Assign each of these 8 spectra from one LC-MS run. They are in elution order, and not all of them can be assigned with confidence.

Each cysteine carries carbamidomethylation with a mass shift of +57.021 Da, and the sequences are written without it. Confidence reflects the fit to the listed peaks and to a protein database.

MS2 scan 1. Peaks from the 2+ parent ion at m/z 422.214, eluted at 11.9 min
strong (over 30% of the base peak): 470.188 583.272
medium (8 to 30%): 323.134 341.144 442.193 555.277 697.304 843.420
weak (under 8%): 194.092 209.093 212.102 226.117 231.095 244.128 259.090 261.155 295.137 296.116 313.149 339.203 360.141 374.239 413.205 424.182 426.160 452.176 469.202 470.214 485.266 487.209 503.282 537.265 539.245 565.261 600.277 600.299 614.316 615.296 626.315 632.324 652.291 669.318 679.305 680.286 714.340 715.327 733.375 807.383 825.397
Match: QT(-18.01)EELNK
Certainty: 75%
Interpreted peaks: 194.092: b2-H2O; 212.102: b2; 231.095: internal EE-CO; 244.128: y2-NH3; 259.090: internal EE; 261.155: y2; 313.149: a3; 323.134: b3-H2O; 341.144: b3; 374.239: y3; 413.205: p-H2O(2+); 442.193: a4; 452.176: b4-H2O; 470.188: b4; 485.266: y4-H2O; 503.282: y4; 555.277: a5; 565.261: b5-H2O; 583.272: b5; 614.316: y5-H2O; 615.296: y5-NH3; 632.324: y5; 669.318: a6; 679.305: b6-H2O; 680.286: b6-NH3; 697.304: b6; 843.420: p

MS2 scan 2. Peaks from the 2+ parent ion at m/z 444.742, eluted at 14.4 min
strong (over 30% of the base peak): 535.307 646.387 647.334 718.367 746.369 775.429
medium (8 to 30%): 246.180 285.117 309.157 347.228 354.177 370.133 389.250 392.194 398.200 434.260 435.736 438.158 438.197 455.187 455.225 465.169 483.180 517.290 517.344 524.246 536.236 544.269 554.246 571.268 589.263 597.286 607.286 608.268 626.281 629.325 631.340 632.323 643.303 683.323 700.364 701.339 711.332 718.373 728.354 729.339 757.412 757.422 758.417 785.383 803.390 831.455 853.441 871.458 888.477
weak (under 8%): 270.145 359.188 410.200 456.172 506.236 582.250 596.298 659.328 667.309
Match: GLS(-18.01)NTSTVK
Certainty: 65%
Other contenders: GLSNT(-18.01)STVK (prob. 20%)
Interpreted peaks (first sequence): 246.180: y2; 285.117: internal S(-18.01)NT; 347.228: y3; 354.177: b4; 398.200: internal LS(-18.01)NT; 434.260: y4; 435.736: p-H2O(2+); 438.197: b5-NH3; 455.225: b5; 524.246: b6-H2O; 535.307: y5; 626.281: b7-NH3; 631.340: y6-H2O; 632.323: y6-NH3; 643.303: b7; 700.364: y7-H2O; 701.339: y7-NH3; 718.373: y7; 831.455: y8; 888.477: p

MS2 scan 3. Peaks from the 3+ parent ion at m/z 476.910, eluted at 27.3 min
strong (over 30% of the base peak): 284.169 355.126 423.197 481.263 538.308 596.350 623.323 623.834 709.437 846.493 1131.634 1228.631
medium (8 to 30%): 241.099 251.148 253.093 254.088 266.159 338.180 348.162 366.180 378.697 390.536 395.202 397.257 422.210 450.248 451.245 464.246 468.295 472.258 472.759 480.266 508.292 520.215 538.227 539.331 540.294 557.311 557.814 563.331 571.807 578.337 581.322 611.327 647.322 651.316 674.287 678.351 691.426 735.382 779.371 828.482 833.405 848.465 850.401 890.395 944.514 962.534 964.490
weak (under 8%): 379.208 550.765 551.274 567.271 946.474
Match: (-18.01)-EADGLDHLGAAIHK
Certainty: 75%
Interpreted peaks: 253.093: internal DH; 284.169: y2; 355.126: b4; 366.180: internal LDH; 379.208: internal HLGA; 397.257: y3; 423.197: internal GLDH; 468.295: y4; 472.258: y9-H2O(2+); 472.759: y9-NH3(2+); 481.263: y9(2+); 539.331: y5; 557.311: y11-H2O(2+); 557.814: y11-NH3(2+); 596.350: y6; 623.834: y12(2+); 709.437: y7; 846.493: y8; 890.395: b9; 1131.634: y11; 1228.631: y12-H2O

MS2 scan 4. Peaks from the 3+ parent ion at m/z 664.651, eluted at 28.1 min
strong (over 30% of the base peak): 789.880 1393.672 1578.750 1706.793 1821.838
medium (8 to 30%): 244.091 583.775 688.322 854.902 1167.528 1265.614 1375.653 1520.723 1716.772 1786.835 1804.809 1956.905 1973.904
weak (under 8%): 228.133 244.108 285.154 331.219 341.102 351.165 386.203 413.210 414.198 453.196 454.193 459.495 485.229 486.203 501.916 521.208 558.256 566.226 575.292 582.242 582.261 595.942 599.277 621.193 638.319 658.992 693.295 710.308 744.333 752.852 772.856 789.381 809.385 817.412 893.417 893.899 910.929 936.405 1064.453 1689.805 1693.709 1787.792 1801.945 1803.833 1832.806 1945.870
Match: GLNEGQQVGYELEQ(+0.98)DRR
Certainty: 95%
Calculated mass: 1990.9344 Da; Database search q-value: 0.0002
Interpreted peaks: 228.133: internal LN; 244.091: internal NE; 285.154: b3; 331.219: y2; 386.203: a4; 414.198: b4; 454.193: b5-NH3; 558.256: y4-NH3; 575.292: y4; 583.775: y9(2+); 599.277: b6; 710.308: b7-NH3; 752.852: y12-NH3(2+); 789.880: y13(2+); 809.385: b8-NH3; 817.412: y6; 1265.614: y10; 1375.653: y11-H2O; 1393.672: y11; 1578.750: y13; 1803.833: y15-H2O; 1804.809: y15-NH3; 1821.838: y15

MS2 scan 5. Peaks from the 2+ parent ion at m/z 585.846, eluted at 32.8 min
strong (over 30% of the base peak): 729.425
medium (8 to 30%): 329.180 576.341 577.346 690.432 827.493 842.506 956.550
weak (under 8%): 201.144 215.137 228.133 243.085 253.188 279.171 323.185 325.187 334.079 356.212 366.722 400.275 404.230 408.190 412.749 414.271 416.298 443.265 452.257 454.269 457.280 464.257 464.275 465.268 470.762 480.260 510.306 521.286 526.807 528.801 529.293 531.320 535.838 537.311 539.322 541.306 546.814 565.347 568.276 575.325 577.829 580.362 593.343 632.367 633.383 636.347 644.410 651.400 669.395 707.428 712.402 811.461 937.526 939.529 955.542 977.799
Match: TINIPTDKIR
Certainty: 99%
Calculated mass: 1169.6768 Da; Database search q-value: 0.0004
Interpreted peaks: 215.137: b2; 228.133: internal IN; 325.187: internal NIP; 329.180: b3; 356.212: y6-H2O(2+); 412.749: y7-H2O(2+); 416.298: y3; 526.807: y9-NH3(2+); 531.320: y4; 539.322: b5; 632.367: y5; 712.402: y6-NH3; 729.425: y6; 842.506: y7; 939.529: y8-NH3; 956.550: y8

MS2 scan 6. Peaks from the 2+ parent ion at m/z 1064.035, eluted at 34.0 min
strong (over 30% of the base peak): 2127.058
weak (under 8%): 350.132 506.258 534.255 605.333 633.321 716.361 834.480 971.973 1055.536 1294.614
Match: ALGEYVTVTDEDGRPLTYK
Certainty: 90%
Calculated mass: 2126.0532 Da; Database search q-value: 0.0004
Interpreted peaks: 506.258: a5; 534.255: b5; 633.321: b6; 716.361: b7-H2O; 834.480: y7; 971.973: y17(2+); 1055.536: p-NH3(2+); 1294.614: y11; 2127.058: p

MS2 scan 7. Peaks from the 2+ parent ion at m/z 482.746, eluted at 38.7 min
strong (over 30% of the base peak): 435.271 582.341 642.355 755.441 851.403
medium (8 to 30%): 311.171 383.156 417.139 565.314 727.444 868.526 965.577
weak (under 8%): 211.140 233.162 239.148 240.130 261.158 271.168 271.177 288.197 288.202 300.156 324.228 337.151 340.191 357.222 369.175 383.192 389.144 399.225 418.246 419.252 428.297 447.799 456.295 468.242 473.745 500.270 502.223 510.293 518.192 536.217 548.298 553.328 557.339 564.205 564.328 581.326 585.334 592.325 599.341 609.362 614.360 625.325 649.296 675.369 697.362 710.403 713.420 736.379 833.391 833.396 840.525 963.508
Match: LD(-18.01)GDFFLR
Certainty: 75%
Other contenders: LDGD(-18.01)FFLR (prob. 10%)
Interpreted peaks (first sequence): 233.162: internal FL-CO; 240.130: a3; 261.158: internal FL; 271.177: y2-NH3; 288.202: y2; 383.156: b4; 417.139: internal D(-18.01)GDF; 418.246: y3-NH3; 435.271: y3; 473.745: p-H2O(2+); 564.328: y4-H2O; 565.314: y4-NH3; 582.341: y4; 697.362: y5; 736.379: y6-H2O; 833.396: y7-H2O; 851.403: y7

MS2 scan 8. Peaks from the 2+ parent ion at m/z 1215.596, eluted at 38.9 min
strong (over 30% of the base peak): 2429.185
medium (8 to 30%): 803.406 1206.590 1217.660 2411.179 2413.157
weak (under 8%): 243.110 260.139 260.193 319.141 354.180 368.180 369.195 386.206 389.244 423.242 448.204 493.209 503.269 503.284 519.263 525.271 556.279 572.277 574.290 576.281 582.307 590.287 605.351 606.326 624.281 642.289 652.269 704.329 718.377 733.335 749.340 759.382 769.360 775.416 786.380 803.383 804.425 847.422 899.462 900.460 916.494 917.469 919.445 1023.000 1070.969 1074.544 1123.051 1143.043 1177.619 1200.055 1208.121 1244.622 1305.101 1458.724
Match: NATVGFNVIGTTSSYAQDTNQ(+0.98)LK
Certainty: 50%
Other contenders: NATVGFNVIGTTSSYAQDTNQLK with an M+1 precursor (prob. 15%); NATVGFNVIGTTSSYAQ(+0.98)DTNQLK (prob. 10%); NATVGFNVIGTTSSYAQDTN(+0.98)QLK (prob. 10%)
Interpreted peaks (first sequence): 260.193: y2; 319.141: internal GFN; 386.206: b4; 389.244: y3; 503.284: y4; 572.277: b6-H2O; 590.287: b6; 704.329: b7; 749.340: y14-NH3(2+); 775.416: a8; 786.380: b8-NH3; 803.406: b8; 847.422: y7; 899.462: b9-NH3; 900.460: y8-H2O; 916.494: b9; 1023.000: y19(2+); 1074.544: b11; 1123.051: y21(2+); 1206.590: p-H2O(2+); 1244.622: b13-H2O

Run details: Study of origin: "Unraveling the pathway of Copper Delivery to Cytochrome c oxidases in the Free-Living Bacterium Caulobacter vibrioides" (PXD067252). organism=Caulobacter vibrioides NA1000. Sample conditions: strain: NA1000; material: whole cells. Cleaved with trypsin. Instrument used: timsTOF Pro.